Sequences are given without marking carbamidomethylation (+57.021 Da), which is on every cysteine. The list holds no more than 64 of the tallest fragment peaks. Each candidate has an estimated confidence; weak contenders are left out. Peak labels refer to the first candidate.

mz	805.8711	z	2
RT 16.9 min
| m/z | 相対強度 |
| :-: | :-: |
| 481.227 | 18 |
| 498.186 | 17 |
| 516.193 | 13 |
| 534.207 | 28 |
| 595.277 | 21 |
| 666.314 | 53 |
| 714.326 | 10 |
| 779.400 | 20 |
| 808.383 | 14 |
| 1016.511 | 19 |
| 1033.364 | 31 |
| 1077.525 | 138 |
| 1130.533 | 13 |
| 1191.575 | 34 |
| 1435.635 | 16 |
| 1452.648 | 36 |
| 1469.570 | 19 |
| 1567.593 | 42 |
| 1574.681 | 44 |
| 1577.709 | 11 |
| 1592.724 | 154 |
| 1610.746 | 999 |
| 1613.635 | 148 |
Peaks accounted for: 666.314 y5; 779.400 y6; 1077.525 y9; 1191.575 y10; 1452.648 y13; 534.207 b6; 1435.635 y13-NH3; 516.193 b6-H2O
Best hit: ASSSSNPNSLSEQFR
Posterior probability: 90%
Mods: none | Formula: C65H103N21O27 | Theoretical neutral mass: 1609.7332 Da | Mass error: -3.5 ppm | Intensity explained: 18% | Bonds covered: 5 of 14 | Taxon: Periconia digitata | Precursor neutral mass: 1609.728 Da | Peptide ends: one end was not made by the enzyme

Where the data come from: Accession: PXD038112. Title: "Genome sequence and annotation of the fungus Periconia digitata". The analysed material came from Periconia digitata. Proteomic data were generated to support genome annotation of the fungus Periconia digitata, grown in several liquid media. Mycelium proteins were extracted sequentially with different buffers and analysed by LC-MS/MS. Experimental condition: strain: Y3 (CNCM I-4278); material: mycelium. Enzymatic digestion was performed using trypsin. The mass spectrometer was timsTOF Pro.